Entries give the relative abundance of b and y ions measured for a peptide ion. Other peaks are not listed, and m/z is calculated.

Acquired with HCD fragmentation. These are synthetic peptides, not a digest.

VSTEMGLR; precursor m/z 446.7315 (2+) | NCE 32
picco 175.119: 210 "y(1)"; picco 187.108: 230 "b(2)"; picco 288.203: 30 "y(2)"; picco 345.224: 310 "y(3)"; picco 476.265: 720 "y(4)"; picco 605.308: 460 "y(5)"; picco 706.355: 910 "y(6)"; picco 793.387: 1000 "y(7)"

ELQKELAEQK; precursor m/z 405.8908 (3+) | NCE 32
picco 147.113: 340 "y(1)"; picco 238.129: 50 "y(4)^2+"; picco 243.134: 30 "b(2)"; picco 275.171: 430 "y(2)"; picco 294.671: 10 "y(5)^2+"; picco 404.214: 210 "y(3)"; picco 423.240: 110 "y(7)^2+"; picco 475.251: 1000 "y(4)";
picco 499.287: 40 "b(4)"; picco 535.280: 30 "b(9)^2+"; picco 588.335: 240 "y(5)"; picco 628.330: 40 "b(5)"; picco 717.378: 180 "y(6)"; picco 845.473: 40 "y(7)"

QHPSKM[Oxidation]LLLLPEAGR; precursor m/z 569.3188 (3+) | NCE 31
picco 175.119: 40 "y(1)"; picco 265.140: 220 "y(5)^2+"; picco 266.125: 90 "b(2)"; picco 303.178: 100 "y(3)"; picco 321.682: 30 "y(6)^2+"; picco 419.716: 40 "b(7)^2+"; picco 432.220: 50 "y(4)"; picco 476.258: 60 "b(8)^2+";
picco 529.273: 1000 "y(5)"; picco 532.800: 60 "b(9)^2+"; picco 578.305: 10 "b(5)"; picco 589.342: 20 "b(10)^2+"; picco 628.873: 20 "y(11)^2+"; picco 642.357: 270 "y(6)"; picco 720.916: 130 "y(13)^2+"; picco 755.441: 300 "y(7)";
picco 868.525: 60 "y(8)"; picco 981.609: 20 "y(9)"; picco 1128.645: 10 "y(10)"

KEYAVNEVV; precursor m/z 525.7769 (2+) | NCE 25
picco 118.086: 180 "y(1)"; picco 217.155: 110 "y(2)"; picco 258.145: 10 "b(2)"; picco 353.182: 30 "b(6)^2+"; picco 417.703: 330 "b(7)^2+"; picco 421.208: 20 "b(3)"; picco 460.240: 20 "y(4)"; picco 467.237: 50 "b(8)^2+";
picco 492.245: 40 "b(4)"; picco 591.314: 180 "b(5)"; picco 705.357: 130 "b(6)"; picco 834.399: 1000 "b(7)"; picco 933.468: 340 "b(8)"

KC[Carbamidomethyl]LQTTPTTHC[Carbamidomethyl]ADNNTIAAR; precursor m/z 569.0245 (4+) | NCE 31
picco 175.119: 180 "y(1)"; picco 215.642: 60 "y(4)^2+"; picco 246.156: 140 "y(2)"; picco 265.641: 40 "b(4)^2+"; picco 289.133: 50 "b(2)"; picco 317.193: 1000 "y(3)"; picco 402.217: 40 "b(3)"; picco 430.277: 810 "y(4)";
picco 530.276: 90 "b(4)"; picco 531.325: 170 "y(5)"; picco 584.793: 40 "b(10)^2+"; picco 615.274: 50 "b(16)^3+"; picco 621.786: 30 "y(11)^2+"; picco 631.323: 120 "b(5)"; picco 664.808: 40 "b(11)^2+"; picco 700.326: 50 "b(12)^2+";
picco 722.833: 40 "y(13)^2+"; picco 732.371: 130 "b(6)"; picco 757.840: 170 "b(13)^2+"; picco 771.360: 330 "y(14)^2+"; picco 814.861: 220 "b(14)^2+"; picco 871.883: 210 "b(15)^2+"; picco 922.407: 40 "b(16)^2+"; picco 945.475: 40 "y(9)";
picco 1031.519: 30 "b(9)"; picco 1105.505: 50 "y(10)"

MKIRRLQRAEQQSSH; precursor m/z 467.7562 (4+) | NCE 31
picco 156.077: 930 "y(1)"; picco 243.109: 60 "y(2)"; picco 260.143: 20 "b(2)"; picco 330.141: 70 "y(3)"; picco 343.218: 50 "b(5)^2+"; picco 361.562: 20 "b(8)^3+"; picco 428.256: 120 "b(10)^3+"; picco 447.232: 40 "y(11)^3+";
picco 458.199: 20 "y(4)"; picco 470.942: 80 "b(11)^3+"; picco 513.628: 160 "b(12)^3+"; picco 536.961: 150 "y(13)^3+"; picco 541.840: 10 "b(8)^2+"; picco 542.639: 400 "b(13)^3+"; picco 571.649: 1000 "b(14)^3+"; picco 579.659: 50 "y(14)^3+";
picco 586.258: 20 "y(5)"; picco 592.294: 40 "y(10)^2+"; picco 641.880: 50 "b(10)^2+"; picco 705.909: 30 "b(11)^2+"; picco 769.938: 20 "b(12)^2+"; picco 804.938: 30 "y(13)^2+"

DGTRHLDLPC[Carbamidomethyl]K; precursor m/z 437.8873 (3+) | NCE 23
picco 147.113: 182 "y(1)"; picco 202.602: 30 "y(3)^2+"; picco 259.144: 30 "y(4)^2+"; picco 284.135: 303 "b(5)^2+"; picco 307.143: 61 "y(2)"; picco 340.677: 545 "b(6)^2+"; picco 373.199: 303 "y(6)^2+"; picco 398.191: 1000 "b(7)^2+";
picco 404.196: 757 "y(3)"; picco 430.204: 61 "b(4)"; picco 441.729: 61 "y(7)^2+"; picco 454.733: 545 "b(8)^2+"; picco 503.259: 151 "b(9)^2+"; picco 517.280: 424 "y(4)"; picco 519.779: 61 "y(8)^2+"; picco 567.263: 727 "b(5)";
picco 570.303: 151 "y(9)^2+"; picco 583.275: 303 "b(10)^2+"; picco 598.814: 91 "y(10)^2+"; picco 632.307: 666 "y(5)"; picco 680.347: 30 "b(6)"; picco 745.391: 151 "y(6)"; picco 795.374: 91 "b(7)"; picco 908.458: 182 "b(8)"

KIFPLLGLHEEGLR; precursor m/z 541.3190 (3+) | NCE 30
picco 175.119: 50 "y(1)"; picco 242.186: 100 "b(2)"; picco 345.224: 60 "y(3)"; picco 370.688: 200 "y(6)^2+"; picco 389.255: 80 "b(3)"; picco 427.230: 20 "y(7)^2+"; picco 455.741: 70 "y(8)^2+"; picco 474.267: 80 "y(4)";
picco 510.324: 40 "b(9)^2+"; picco 512.283: 150 "y(9)^2+"; picco 568.825: 110 "y(10)^2+"; picco 574.845: 20 "b(10)^2+"; picco 599.392: 20 "b(5)"; picco 603.310: 160 "y(5)"; picco 617.351: 1000 "y(11)^2+"; picco 690.885: 930 "y(12)^2+";
picco 740.369: 140 "y(6)"; picco 747.427: 130 "y(13)^2+"; picco 769.497: 30 "b(7)"; picco 853.453: 30 "y(7)"; picco 882.581: 30 "b(8)"; picco 910.474: 150 "y(8)"; picco 1023.558: 70 "y(9)"; picco 1136.642: 30 "y(10)";
picco 1233.695: 30 "y(11)"

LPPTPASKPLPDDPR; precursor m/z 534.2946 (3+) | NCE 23
picco 211.144: 290 "b(2)"; picco 272.172: 940 "y(2)"; picco 405.211: 10 "y(7)^2+"; picco 409.245: 50 "b(4)"; picco 445.261: 20 "b(9)^2+"; picco 596.820: 160 "y(11)^2+"; picco 599.278: 40 "y(5)"; picco 647.344: 40 "y(12)^2+";
picco 665.356: 380 "b(13)^2+"; picco 695.870: 1000 "y(13)^2+"; picco 744.396: 50 "y(14)^2+"; picco 792.461: 20 "b(8)"; picco 809.415: 50 "y(7)"

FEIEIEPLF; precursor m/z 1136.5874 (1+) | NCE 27
picco 166.086: 20 "y(1)"; picco 277.118: 510 "b(2)"; picco 279.170: 224 "y(2)"; picco 376.223: 571 "y(3)"; picco 390.202: 306 "b(3)"; picco 505.266: 143 "y(4)"; picco 519.245: 816 "b(4)"; picco 632.329: 204 "b(5)";
picco 761.372: 122 "b(6)"; picco 858.424: 41 "b(7)"; picco 860.476: 41 "y(7)"; picco 971.508: 265 "b(8)"; picco 989.519: 1000 "y(8)"

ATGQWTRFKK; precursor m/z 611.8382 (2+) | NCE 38
picco 147.113: 680 "y(1)"; picco 173.092: 560 "b(2)"; picco 525.796: 170 "y(8)^2+"; picco 576.320: 160 "y(9)^2+"; picco 679.425: 550 "y(5)"; picco 801.400: 140 "b(7)"; picco 865.504: 1000 "y(6)"; picco 993.563: 190 "y(7)";
picco 1050.584: 620 "y(8)"; picco 1076.564: 200 "b(9)"

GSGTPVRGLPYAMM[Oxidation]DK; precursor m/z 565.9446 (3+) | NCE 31
picco 145.061: 150 "b(2)"; picco 147.113: 130 "y(1)"; picco 262.140: 90 "y(2)"; picco 303.130: 130 "b(4)"; picco 409.175: 100 "y(3)"; picco 436.188: 400 "y(7)^2+"; picco 540.216: 160 "y(4)"; picco 543.291: 20 "b(11)^2+";
picco 599.291: 10 "y(10)^2+"; picco 611.253: 280 "y(5)"; picco 648.826: 20 "y(11)^2+"; picco 655.352: 20 "b(7)"; picco 697.352: 1000 "y(12)^2+"; picco 712.374: 40 "b(8)"; picco 747.876: 50 "y(13)^2+"; picco 774.316: 210 "y(6)";
picco 776.387: 340 "y(14)^2+"; picco 825.458: 230 "b(9)"; picco 871.369: 390 "y(7)"

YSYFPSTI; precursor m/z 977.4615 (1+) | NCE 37
picco 132.102: 210 "y(1)"; picco 233.150: 1000 "y(2)"; picco 251.103: 800 "b(2)"; picco 320.182: 220 "y(3)"; picco 414.166: 120 "b(3)"; picco 417.234: 580 "y(4)"; picco 564.303: 120 "y(5)"

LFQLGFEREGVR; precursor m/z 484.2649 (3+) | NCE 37
picco 175.119: 360 "y(1)"; picco 261.160: 100 "b(2)"; picco 274.187: 10 "y(2)"; picco 308.680: 150 "y(5)^2+"; picco 331.209: 210 "y(3)"; picco 373.201: 60 "y(6)^2+"; picco 389.218: 60 "b(3)"; picco 446.735: 60 "y(7)^2+";
picco 460.251: 120 "y(4)"; picco 475.246: 520 "y(8)^2+"; picco 531.788: 700 "y(9)^2+"; picco 595.817: 1000 "y(10)^2+"; picco 616.353: 30 "y(5)"; picco 669.352: 680 "y(11)^2+"; picco 949.485: 30 "y(8)"; picco 1062.569: 10 "y(9)"